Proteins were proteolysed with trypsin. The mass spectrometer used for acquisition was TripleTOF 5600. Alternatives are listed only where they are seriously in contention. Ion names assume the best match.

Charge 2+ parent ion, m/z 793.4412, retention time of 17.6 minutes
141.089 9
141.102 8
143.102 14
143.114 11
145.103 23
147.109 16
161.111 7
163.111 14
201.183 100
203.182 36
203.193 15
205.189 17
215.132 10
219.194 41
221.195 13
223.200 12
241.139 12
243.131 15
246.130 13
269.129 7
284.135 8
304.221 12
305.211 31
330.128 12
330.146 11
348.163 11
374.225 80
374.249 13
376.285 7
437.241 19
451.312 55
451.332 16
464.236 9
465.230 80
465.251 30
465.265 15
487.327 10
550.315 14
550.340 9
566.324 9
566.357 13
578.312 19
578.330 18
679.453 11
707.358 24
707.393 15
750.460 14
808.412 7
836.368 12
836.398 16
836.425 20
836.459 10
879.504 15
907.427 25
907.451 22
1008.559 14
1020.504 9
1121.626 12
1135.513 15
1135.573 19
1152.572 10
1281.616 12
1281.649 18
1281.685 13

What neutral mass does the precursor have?
1584.868 Da, found by subtracting 1.00728 from the m/z and multiplying the difference by 2.

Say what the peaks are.
451.312: y1
750.460: y4
879.504: y5
1008.559: y6
1121.626: y7
465.251: b1
578.330: b2
707.358: b3
836.425: b4
907.451: b5
1135.573: b7
437.241: a1
550.340: a2
330.128: internal-EEA
305.211: whole tag

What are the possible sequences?
  (itraq8)-C(cam)IEEAIDK(itraq8)	99%

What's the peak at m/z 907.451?
The peak at m/z 907.451 is assigned to b5, which represents the first 5 residues (CIEEA), charge 1+.

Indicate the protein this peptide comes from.
Glutamine synthetase (Glul, P09606), residues 269 to 276.